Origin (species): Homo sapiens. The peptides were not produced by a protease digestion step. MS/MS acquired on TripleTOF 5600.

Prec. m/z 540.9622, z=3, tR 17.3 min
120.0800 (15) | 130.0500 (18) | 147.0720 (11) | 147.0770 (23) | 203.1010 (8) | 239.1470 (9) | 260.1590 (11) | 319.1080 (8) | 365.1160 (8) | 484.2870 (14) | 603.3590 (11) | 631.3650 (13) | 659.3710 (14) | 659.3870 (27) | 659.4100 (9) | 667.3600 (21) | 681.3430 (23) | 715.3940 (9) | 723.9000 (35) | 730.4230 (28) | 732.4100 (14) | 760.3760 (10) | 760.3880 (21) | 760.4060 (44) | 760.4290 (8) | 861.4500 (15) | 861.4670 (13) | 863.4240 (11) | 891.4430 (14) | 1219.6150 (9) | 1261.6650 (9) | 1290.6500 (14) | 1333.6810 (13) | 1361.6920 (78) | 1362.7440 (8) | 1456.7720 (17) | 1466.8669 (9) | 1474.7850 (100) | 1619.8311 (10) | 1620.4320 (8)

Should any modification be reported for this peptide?
None to report.

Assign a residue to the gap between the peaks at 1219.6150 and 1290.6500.
It works out to 71.0350, which fits alanine (A) (residue mass 71.0371).

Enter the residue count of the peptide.
Residue count: 14.

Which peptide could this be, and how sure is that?
#1 VREVFEMATRAALQ [0.99]

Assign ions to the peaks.
1474.7850 → b13
1361.6920 → b12
760.4060 → b6
730.4230 → y7
659.3870 → y6
147.0770 → y1
681.3430 → b12^2
130.0500 → y1-NH3
1456.7720 → b13-H2O
120.0800 → b2-NH3^2
1290.6500 → b11
732.4100 → a6
484.2870 → b4
891.4430 → b7
631.3650 → b5
861.4670 → y8
260.1590 → y2
603.3590 → a5
1219.6150 → b10
239.1470 → b2-NH3